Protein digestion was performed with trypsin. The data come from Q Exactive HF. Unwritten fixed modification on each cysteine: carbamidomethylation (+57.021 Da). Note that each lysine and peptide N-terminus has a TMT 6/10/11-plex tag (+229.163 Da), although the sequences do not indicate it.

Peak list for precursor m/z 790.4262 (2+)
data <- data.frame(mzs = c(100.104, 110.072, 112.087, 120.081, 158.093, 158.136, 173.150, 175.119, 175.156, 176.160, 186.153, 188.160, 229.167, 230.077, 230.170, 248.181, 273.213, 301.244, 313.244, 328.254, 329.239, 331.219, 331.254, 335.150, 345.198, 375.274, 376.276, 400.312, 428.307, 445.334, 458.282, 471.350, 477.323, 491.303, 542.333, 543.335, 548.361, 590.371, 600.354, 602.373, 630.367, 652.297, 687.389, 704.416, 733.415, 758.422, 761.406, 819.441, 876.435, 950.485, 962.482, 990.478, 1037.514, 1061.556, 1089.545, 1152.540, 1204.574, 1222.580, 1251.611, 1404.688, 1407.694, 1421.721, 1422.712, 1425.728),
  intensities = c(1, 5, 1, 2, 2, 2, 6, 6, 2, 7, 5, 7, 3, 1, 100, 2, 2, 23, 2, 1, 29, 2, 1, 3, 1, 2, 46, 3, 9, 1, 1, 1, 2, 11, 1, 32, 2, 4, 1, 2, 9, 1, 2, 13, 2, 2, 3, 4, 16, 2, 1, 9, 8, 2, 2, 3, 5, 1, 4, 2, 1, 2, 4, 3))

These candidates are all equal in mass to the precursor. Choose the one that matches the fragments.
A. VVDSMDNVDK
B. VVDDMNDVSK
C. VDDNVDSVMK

A.

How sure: near certain, 99%
Fragment ions: 230.077 (int DN) | 230.170 (cleaved tag) | 301.244 (a1) | 329.239 (b1) | 376.276 (y1) | 400.312 (a2) | 428.307 (b2) | 491.303 (y2) | 543.335 (b3) | 590.371 (y3) | 602.373 (a4) | 630.367 (b4) | 687.389 (y4-NH3) | 704.416 (y4) | 733.415 (a5) | 761.406 (b5) | 819.441 (y5) | 876.435 (b6) | 950.485 (y6) | 962.482 (a7) | 990.478 (b7) | 1037.514 (y7) | 1061.556 (a8) | 1089.545 (b8) | 1152.540 (y8) | 1204.574 (b9) | 1251.611 (y9)